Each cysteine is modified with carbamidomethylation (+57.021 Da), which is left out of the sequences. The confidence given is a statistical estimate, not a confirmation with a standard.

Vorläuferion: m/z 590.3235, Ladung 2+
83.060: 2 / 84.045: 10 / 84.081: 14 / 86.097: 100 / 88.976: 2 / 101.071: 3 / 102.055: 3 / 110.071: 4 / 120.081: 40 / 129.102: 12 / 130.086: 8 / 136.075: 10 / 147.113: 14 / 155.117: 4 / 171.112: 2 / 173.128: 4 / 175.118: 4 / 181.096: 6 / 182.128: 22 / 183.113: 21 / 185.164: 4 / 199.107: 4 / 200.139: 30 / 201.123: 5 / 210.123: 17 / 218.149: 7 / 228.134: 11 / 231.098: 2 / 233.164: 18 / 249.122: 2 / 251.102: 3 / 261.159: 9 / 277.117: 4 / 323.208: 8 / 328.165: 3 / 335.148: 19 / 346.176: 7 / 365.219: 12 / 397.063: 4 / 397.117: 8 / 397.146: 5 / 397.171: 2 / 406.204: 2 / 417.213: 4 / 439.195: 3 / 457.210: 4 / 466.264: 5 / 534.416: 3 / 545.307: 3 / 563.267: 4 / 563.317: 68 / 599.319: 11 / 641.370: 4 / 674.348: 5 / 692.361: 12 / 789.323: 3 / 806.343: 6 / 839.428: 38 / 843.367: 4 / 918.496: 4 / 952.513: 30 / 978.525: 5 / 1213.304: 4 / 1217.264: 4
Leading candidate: QVIFEPTFAK
Certainty: high, 99%
Could also be: none close
Calculated monoisotopic mass: 1178.6336 Da
Precursor mass error: -0.9 ppm
Explained intensity: 75%
Protein: Programmed cell death protein 10 (C4Q5Z1)
Location: 24-33
Precursor neutral mass: 1178.632 Da
Annotated peaks: 147.113: y1 +K, 218.149: y2 +A, 365.219: y3 +F, 466.264: y4 +T, 563.317: y5 +P, 692.361: y6 +E, 839.428: y7 +F, 952.513: y8 +I, 228.134: b2 +QV, 129.102: y1-H2O, 130.086: y1-NH3, 201.123: y2-NH3, 545.307: y5-H2O, 674.348: y6-H2O, 210.123: b2-H2O, 323.208: b3-H2O, 599.319: b5-H2O, 101.071: a1, 200.139: a2, 171.112: int. PT-CO, 181.096: int. PT-H2O, 199.107: int. PT, 233.164: int. IF-CO, 249.122: int. TF, 261.159: int. IF, 277.117: int. FE, 328.165: int. PTF-H2O, 346.176: int. PTF, 417.213: int. PTFA, 84.045: imm E-H2O, 84.081: imm K-NH3, 86.097: imm L/I, 102.055: imm E, 120.081: imm F

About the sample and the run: Derived from Schistosoma mansoni. The sample: material: esophageal fragment of adult worm; time: adult, 45 days after mouse infection. The digest was prepared with trypsin. MS/MS acquired on Q Exactive HF.